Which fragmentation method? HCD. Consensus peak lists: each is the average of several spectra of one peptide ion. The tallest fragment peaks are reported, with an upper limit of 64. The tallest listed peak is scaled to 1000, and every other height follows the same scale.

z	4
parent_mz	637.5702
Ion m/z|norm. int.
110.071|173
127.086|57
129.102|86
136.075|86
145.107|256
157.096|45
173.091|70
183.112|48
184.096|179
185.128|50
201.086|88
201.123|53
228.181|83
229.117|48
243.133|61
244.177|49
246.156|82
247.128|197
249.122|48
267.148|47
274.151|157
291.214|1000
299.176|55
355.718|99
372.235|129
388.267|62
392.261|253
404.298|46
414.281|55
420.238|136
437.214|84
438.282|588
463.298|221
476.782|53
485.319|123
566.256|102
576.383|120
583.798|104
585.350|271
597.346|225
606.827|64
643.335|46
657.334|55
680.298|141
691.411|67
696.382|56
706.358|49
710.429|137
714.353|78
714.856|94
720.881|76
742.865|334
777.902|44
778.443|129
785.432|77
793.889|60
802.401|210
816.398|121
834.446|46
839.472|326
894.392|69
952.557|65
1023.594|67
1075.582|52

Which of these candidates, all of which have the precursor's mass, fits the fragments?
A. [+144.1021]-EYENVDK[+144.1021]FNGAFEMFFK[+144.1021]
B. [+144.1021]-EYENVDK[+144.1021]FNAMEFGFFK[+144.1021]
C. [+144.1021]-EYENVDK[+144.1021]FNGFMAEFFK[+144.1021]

C. Matched ions (b and y): 12 for A, 11 for B and 14 for C.

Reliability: almost certain
Peak annotations: 136.075 imm(Y), 145.107 cleaved tag, 173.091 internal AE-CO, 201.086 internal AE, 246.156 a1, 274.151 b1, 291.214 y1, 437.214 b2, 438.282 y2, 566.256 b3, 583.798 b7++, 585.350 y3, 657.334 b8++, 680.298 b4, 696.382 y4-H2O, 714.353 b9++, 714.856 b9++ M+1, 742.865 b10++, 785.432 y5, 816.398 b11++, 894.392 b6